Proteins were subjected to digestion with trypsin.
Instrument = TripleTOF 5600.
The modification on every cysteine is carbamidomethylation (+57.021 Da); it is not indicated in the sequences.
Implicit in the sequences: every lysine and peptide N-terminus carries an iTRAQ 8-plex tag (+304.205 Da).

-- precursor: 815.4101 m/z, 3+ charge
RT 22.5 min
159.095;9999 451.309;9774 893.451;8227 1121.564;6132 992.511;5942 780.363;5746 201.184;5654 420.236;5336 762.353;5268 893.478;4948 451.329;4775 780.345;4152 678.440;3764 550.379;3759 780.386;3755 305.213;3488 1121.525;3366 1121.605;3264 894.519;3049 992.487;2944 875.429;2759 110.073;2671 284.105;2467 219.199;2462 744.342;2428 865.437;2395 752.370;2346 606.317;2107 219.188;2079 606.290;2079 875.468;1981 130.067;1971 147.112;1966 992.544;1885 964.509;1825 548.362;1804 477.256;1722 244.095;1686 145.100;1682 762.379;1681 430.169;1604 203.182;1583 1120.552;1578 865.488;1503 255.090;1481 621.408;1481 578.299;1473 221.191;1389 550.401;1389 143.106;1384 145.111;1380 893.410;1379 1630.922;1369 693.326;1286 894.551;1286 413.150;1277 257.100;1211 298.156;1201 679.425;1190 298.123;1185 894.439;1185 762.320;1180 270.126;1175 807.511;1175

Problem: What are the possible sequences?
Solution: DGESSIVEWNESEGAVK, confident

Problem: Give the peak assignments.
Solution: 451.31 y1, 550.38 y2, 621.41 y3, 678.44 y4, 894.52 y6, 420.24 b1, 477.26 b2, 606.29 b3, 693.33 b4, 780.36 b5, 893.45 b6, 992.51 b7, 1121.56 b8, 1120.55 y8-NH3, 762.35 b5-H2O, 875.43 b6-H2O, 578.30 a3, 752.37 a5, 430.17 internal EWN

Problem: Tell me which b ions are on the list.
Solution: b1, b2, b3, b4, b5, b6, b7 and b8.

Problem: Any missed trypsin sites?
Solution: The peptide contains none.

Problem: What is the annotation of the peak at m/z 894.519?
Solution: m/z 894.519 is labelled y6, which refers to the last 6 residues (SEGAVK), charge 1+.